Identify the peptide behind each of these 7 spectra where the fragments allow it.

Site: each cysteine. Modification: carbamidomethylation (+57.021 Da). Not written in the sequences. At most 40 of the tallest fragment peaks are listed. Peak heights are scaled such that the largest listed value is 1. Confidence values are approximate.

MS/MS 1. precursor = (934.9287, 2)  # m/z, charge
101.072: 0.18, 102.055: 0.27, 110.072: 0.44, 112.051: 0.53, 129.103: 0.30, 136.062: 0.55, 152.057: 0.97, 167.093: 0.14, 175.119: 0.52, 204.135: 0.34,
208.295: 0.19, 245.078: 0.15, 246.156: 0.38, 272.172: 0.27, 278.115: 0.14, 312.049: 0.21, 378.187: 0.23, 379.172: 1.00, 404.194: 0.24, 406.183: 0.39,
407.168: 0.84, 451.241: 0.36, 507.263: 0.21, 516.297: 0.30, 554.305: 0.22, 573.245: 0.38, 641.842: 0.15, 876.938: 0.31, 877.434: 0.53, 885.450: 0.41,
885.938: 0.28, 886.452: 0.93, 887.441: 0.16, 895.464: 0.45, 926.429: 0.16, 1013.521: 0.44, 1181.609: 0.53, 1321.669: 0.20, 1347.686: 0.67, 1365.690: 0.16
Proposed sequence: QTGHPS(ph)PAPSNAQPMIR - highly likely
PTMs: phosphorylation on S6
Fragment matches: 407.168 [b4-NH3], 1347.686 [y13-H3PO4], 1181.609 [y11], 175.119 [y1], 110.072 [imm H], 1013.521 [y9], 406.183 [b4-H2O], 516.297 [y4], 885.938 [parent-H3PO4(2+)], 507.263 [y9(2+)], 101.072 [a1]

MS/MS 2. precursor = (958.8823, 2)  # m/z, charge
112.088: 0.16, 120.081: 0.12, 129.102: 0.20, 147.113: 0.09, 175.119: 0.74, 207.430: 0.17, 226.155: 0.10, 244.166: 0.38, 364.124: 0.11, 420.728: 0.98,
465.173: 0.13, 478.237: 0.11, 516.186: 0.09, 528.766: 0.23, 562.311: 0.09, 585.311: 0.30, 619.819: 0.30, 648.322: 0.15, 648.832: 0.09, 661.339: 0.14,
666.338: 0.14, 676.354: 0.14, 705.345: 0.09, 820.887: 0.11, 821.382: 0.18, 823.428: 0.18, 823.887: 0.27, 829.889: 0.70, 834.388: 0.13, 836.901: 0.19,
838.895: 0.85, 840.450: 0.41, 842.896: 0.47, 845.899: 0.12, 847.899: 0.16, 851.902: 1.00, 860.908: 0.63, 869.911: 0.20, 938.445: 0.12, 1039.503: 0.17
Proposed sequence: (pyro)-QS(ph)SNTS(ph)LTDFNTFRR - about even or (pyro)-QSS(ph)NTS(ph)LTDFNTFRR - less likely or (pyro)-QSSNT(ph)S(ph)LTDFNTFRR - less likely
These differ only in where the modification sits.
Fragment matches (first sequence): 175.119 [y1], 840.450 [y6], 619.819 [y10-H3PO4(2+)], 585.311 [y9(2+)], 528.766 [y8(2+)], 823.428 [y6-NH3], 1039.503 [y8-NH3], 112.088 [imm R-NH3], 676.354 [y5-NH3], 938.445 [y7-NH3], 120.081 [imm F], 478.237 [y7(2+)], 562.311 [y4-NH3]

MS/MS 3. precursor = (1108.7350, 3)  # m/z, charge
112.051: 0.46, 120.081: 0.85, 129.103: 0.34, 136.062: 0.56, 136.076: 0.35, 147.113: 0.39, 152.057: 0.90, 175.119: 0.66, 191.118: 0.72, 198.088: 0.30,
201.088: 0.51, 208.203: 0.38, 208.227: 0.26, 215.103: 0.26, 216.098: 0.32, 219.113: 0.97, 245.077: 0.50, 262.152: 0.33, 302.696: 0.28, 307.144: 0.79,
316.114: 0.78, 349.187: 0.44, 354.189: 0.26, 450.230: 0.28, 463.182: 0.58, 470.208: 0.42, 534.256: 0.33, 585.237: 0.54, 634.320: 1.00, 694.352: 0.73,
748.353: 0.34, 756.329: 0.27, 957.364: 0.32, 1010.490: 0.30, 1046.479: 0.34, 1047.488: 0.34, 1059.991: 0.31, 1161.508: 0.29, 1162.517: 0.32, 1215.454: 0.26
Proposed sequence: TNS(ph)PTSSSSAAEDIAENT(ph)ADEEDQEDYCK - less likely or TNS(ph)PTSS(ph)SSAAEDIAENTADEEDQEDYCK - less likely or TNS(ph)PTSSSS(ph)AAEDIAENTADEEDQEDYCK - less likely or TNS(ph)PTS(ph)SSSAAEDIAENTADEEDQEDYCK - less likely
These differ only in where the modification sits.
Fragment matches (first sequence): 307.144 [y2], 585.237 [y4], 470.208 [y3], 147.113 [y1], 136.076 [imm Y], 129.103 [y1-H2O], 216.098 [b2], 957.364 [y7], 198.088 [b2-H2O], 1215.454 [y9]

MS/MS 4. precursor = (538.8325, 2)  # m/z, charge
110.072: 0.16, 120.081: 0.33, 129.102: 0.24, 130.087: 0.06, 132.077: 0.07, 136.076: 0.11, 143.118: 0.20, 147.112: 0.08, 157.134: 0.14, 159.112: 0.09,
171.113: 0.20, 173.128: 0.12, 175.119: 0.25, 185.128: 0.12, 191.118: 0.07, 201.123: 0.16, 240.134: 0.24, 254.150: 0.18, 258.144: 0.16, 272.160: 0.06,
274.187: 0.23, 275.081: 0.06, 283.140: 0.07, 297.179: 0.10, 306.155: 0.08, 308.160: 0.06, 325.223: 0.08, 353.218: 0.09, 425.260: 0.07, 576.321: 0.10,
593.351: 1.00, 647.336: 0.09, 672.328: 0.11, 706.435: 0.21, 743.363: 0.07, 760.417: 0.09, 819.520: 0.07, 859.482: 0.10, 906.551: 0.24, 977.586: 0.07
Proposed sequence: VASLLPAHIR - almost certain
PTMs: none
Fragment matches: 593.351 [y5], 175.119 [y1], 240.134 [b3-H2O], 906.551 [y8], 706.435 [y6], 143.118 [a2], 171.113 [b2], 254.150 [internal ASL-H2O], 258.144 [b3], 201.123 [internal SL], 110.072 [imm H], 173.128 [internal SL-CO], 297.179 [y5(2+)], 576.321 [y5-NH3], 353.218 [b4-H2O], 306.155 [internal PAH], 425.260 [y3], 819.520 [y7], 977.586 [y9], 272.160 [internal ASL]

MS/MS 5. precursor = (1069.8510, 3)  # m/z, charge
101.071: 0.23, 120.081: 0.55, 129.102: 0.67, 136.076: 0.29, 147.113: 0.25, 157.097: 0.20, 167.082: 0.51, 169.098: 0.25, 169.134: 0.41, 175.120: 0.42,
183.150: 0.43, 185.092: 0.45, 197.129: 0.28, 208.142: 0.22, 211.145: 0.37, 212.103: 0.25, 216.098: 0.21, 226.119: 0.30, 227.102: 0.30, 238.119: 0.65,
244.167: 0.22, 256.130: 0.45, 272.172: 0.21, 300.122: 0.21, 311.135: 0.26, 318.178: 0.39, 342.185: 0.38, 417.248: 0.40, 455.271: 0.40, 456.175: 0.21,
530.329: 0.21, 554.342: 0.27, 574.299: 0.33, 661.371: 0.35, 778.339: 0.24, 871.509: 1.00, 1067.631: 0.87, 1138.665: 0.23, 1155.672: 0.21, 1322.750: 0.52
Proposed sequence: ESTSS(ph)PSAYPGSSPLAATNPSAPVPIMLVGNK - less likely or ESTSSPS(ph)AYPGSSPLAATNPSAPVPIMLVGNK - less likely or ESTSSPSAYPGSS(ph)PLAATNPSAPVPIMLVGNK - less likely or ESTS(ph)SPSAYPGSSPLAATNPSAPVPIMLVGNK - less likely
These differ only in where the modification sits.
Fragment matches (first sequence): 871.509 [y8], 1067.631 [y10], 129.102 [y1-H2O], 238.119 [internal PSA-H2O], 1322.750 [y13], 256.130 [internal PSA], 455.271 [internal PIML], 417.248 [y4], 318.178 [y3], 342.185 [internal PIM], 661.371 [y6], 136.076 [imm Y], 554.342 [internal PIMLV], 147.113 [y1], 1138.665 [y11], 530.329 [y5], 300.122 [b3-H2O]

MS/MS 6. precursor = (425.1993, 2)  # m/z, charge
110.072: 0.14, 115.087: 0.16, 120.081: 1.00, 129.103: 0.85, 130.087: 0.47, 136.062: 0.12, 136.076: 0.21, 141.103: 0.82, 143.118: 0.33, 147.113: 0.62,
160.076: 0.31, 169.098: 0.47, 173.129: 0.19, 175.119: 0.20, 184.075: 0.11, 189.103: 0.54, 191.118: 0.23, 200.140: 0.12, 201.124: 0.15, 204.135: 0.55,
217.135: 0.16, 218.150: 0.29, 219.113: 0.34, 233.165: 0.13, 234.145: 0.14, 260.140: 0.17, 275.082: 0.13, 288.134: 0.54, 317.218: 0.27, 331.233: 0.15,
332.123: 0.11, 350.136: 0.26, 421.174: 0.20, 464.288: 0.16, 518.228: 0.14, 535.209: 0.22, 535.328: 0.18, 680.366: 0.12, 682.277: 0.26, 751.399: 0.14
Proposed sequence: S(ph)FAFLGK - almost certain
PTMs: phosphorylation on S1
Fragment matches: 120.081 [imm F], 129.103 [y1-H2O], 147.113 [y1], 204.135 [y2], 288.134 [b3-H3PO4], 130.087 [y1-NH3], 317.218 [y3], 535.328 [y5], 464.288 [y4]

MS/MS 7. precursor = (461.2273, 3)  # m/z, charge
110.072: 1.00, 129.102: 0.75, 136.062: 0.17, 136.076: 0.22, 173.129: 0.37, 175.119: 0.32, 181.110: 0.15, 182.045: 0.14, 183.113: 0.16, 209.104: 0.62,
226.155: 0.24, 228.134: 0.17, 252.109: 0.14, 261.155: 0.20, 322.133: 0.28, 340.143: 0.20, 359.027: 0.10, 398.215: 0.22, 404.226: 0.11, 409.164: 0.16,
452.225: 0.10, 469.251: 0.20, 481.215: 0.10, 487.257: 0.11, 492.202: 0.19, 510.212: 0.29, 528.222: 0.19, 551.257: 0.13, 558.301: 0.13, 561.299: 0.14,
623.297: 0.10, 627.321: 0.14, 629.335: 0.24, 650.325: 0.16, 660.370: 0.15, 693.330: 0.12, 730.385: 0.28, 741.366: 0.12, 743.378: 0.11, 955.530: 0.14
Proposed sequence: HAMSTLNSAAHNK - almost certain
PTMs: none
Fragment matches: 110.072 [imm H], 129.102 [y1-H2O], 209.104 [b2], 510.212 [b5-H2O], 322.133 [b3-H2O], 398.215 [y3], 261.155 [y2], 340.143 [b3], 469.251 [y4], 528.222 [b5], 228.134 [internal LN], 409.164 [b4-H2O], 181.110 [a2], 627.321 [y6], 252.109 [internal HN], 741.366 [y7], 623.297 [b6-H2O], 452.225 [y4-NH3]

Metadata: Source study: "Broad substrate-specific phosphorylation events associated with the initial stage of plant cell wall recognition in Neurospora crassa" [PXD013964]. The sample was taken from Neurospora crassa. The digesting enzyme was trypsin. MS/MS acquired on Q Exactive.